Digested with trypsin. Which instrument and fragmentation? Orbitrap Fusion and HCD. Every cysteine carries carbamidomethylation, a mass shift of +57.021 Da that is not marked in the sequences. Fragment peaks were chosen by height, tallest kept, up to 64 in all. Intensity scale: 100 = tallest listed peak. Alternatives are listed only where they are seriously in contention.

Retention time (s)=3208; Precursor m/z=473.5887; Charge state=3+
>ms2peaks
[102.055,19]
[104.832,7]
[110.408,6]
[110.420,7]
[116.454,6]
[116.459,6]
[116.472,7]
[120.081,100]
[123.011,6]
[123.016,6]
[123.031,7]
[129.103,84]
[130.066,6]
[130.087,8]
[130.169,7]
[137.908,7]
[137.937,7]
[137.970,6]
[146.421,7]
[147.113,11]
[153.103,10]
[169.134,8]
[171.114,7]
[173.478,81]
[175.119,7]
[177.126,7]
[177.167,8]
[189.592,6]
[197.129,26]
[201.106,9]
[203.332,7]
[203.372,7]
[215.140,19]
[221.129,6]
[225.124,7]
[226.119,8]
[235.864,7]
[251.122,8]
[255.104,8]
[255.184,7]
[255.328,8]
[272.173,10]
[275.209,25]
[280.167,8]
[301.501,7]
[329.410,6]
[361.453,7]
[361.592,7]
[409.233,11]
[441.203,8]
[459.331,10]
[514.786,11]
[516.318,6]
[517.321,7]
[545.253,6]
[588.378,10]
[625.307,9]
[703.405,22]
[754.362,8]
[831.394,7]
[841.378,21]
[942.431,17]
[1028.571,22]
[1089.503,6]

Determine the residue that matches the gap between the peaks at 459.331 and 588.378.
gap=129.047; residue=glutamate (E); residue mass=129.043

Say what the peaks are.
  147.113 y1 +K
  275.209 y2 +K
  459.331 y4 +AI
  588.378 y5 +E
  703.405 y6 +D
  1028.571 y9 +PVE
  514.786 y9++
  831.394 b7
  129.103 y1-H2O
  130.087 y1-NH3
  942.431 b8-H2O
  441.203 int PVED
  102.055 imm E
  120.081 imm F

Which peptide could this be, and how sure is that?
FDKPVEDEAIKK
How sure: 99%
Alternative assignments: none found

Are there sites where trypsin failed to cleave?
Cleavage did not occur after K11; the total is 1.

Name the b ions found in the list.
b7.